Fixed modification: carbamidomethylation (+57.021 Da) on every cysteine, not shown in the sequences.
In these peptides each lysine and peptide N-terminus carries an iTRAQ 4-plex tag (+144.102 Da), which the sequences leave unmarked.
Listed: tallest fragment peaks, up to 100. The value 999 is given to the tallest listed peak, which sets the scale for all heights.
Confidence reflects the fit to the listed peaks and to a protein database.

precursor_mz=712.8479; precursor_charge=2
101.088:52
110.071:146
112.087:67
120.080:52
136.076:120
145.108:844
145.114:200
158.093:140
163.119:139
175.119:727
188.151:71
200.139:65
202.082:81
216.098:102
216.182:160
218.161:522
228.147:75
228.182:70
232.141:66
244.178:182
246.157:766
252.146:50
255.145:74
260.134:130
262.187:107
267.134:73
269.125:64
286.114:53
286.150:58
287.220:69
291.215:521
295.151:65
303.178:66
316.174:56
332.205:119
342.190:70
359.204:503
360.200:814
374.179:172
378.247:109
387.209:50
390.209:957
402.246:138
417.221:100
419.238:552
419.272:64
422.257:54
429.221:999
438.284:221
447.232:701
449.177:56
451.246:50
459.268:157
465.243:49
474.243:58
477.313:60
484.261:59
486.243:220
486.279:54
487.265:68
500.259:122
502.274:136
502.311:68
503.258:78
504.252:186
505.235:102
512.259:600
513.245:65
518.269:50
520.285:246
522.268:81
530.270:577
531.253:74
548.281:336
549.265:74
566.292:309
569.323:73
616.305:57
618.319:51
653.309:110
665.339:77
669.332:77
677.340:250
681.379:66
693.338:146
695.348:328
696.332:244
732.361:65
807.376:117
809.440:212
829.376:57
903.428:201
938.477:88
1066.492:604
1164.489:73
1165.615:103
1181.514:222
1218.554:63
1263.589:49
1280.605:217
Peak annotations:
* 175.119 = y1 +R
* 303.178 = y2 +Q
* 390.209 = y3 +S
* 505.235 = y4 +D
* 618.319 = y5 +I
* 732.361 = y6 +N
* 903.428 = y8 +GN
* 1066.492 = y9 +Y
* 1181.514 = y10 +N[Deamidated]
* 244.178 = b1 +V
* 359.204 = b2 +N[Deamidated]
* 522.268 = b3 +Y
* 693.338 = b5 +GN
* 807.376 = b6 +N
* 158.093 = y1-17
* 286.150 = y2-17
* 829.376 = y7-17
* 1164.489 = y10-17
* 504.252 = b3-18
* 216.182 = a1
* 665.339 = a5
* 286.114 = int(GNN)
* 449.177 = int(YGNN)
* 112.087 = R-17 immonium
* 136.076 = Y immonium
* 145.108 = cleaved tag
Top candidate: VN[Deamidated]YGNNIDSQR
Estimated confidence: high, 99%
Also possible: none close
Chemical formula: C56[13C]3H93N18[15N]O22
Theoretical neutral mass: 1423.6814 Da
Explained intensity: 31%
Backbone bonds with an ion: 9 of 10
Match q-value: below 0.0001
Measured neutral mass: 1423.681 Da
Order taken from the database: G4-N5

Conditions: organism=Mus musculus. Experimental condition: material: sperm; itraq mix: Cmtm4 knockout and wild type. Peptides were produced with trypsin as the protease. Run on Q Exactive.